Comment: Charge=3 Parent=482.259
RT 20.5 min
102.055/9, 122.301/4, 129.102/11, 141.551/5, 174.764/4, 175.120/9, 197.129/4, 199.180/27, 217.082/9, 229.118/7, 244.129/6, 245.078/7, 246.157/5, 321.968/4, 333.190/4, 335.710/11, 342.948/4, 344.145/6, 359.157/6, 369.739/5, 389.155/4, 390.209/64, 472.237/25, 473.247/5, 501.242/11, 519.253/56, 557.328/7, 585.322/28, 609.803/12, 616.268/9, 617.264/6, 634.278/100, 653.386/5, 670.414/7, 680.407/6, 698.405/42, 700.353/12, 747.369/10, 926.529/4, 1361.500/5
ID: LIKDDLLDEGSAR
Confidence in the match: confident, 99%
Calculated monoisotopic mass: 1443.7569 Da
Explained intensity: 85%
Backbone bonds with an ion: 9 of 12
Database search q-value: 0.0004
Protein's organism: Eubacterium maltosivorans
Observed mass: 1443.755 Da
Peak assignments: 102.055: imm(E) | 175.120: y1 | 199.180: a2 | 217.082: int. DE-CO | 229.118: int. DL | 244.129: int. KD | 245.078: int. DE | 246.157: y2 | 333.190: y3 | 344.145: int. DDL | 359.157: int. KDD | 390.209: y4 | 472.237: int. IKDD | 501.242: y5-H2O | 519.253: y5 | 557.328: a5 | 585.322: b5 | 609.803: y11^2+ | 616.268: y6-H2O | 617.264: y6-NH3 | 634.278: y6 | 670.414: a6 | 680.407: b6-H2O | 698.405: b6 | 747.369: y7 | 926.529: b8

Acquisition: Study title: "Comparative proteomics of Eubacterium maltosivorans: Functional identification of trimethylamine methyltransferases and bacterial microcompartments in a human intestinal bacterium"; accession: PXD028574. Source species: Eubacterium maltosivorans. The sample: material: cells; medium: basal medium with 2.5 g/L peptone and 2.5 g/L yeast extract; treatment: betaine; dose: 20 mM; time: late exponential phase. Protease: trypsin. Mass spectrometer: Orbitrap Exploris 480. Fragmentation method: HCD.